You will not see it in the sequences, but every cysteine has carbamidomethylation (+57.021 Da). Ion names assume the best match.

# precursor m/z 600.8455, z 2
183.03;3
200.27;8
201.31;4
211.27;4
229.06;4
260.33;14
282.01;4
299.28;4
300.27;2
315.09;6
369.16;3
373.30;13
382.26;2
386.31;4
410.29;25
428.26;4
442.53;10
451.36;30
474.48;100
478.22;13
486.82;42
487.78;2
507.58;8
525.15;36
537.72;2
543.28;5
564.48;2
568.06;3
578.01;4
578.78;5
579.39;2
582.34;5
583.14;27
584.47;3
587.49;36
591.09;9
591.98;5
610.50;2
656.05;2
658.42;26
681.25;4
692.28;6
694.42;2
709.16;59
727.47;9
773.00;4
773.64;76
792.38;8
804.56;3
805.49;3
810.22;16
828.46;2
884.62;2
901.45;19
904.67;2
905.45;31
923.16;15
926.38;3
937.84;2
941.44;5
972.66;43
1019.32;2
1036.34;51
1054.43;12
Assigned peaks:
m/z 211.27: b2-18
m/z 229.06: b2
m/z 260.33: y2
m/z 373.30: y3
m/z 410.29: b4-18
m/z 428.26: b4
m/z 442.53: y8-18^2
m/z 451.36: y8^2
m/z 474.48: y4
m/z 486.82: y9^2
m/z 543.28: b5
m/z 587.49: y5
m/z 658.42: y6
m/z 727.47: b7
m/z 773.64: y7
m/z 828.46: b8
m/z 884.62: y8-17
m/z 901.45: y8
m/z 941.44: b9
m/z 972.66: y9
m/z 1054.43: b10
Plausible peptides:
#1 EVAQDAITLLK, 0.99
Modifications: none | Elemental formula: C53H93N13O18 | Calculated monoisotopic mass: 1199.6762 Da | Precursor error: +0.2 ppm | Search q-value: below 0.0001 | Precursor neutral mass: 1199.676 Da | Stretches of unproven order: E1-V2

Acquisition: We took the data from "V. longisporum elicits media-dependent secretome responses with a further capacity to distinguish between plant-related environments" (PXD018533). Taxonomy: Verticillium longisporum. The sample: strain: Vl43; material: culture supernatant (exoproteome); medium: simulated xylem medium; time: 4 days in test medium after 4 days pre-culture. Enzyme: trypsin. Run on LTQ Orbitrap Velos, fragmented with CID. Expect fragment mass errors of up to 0.5 m/z.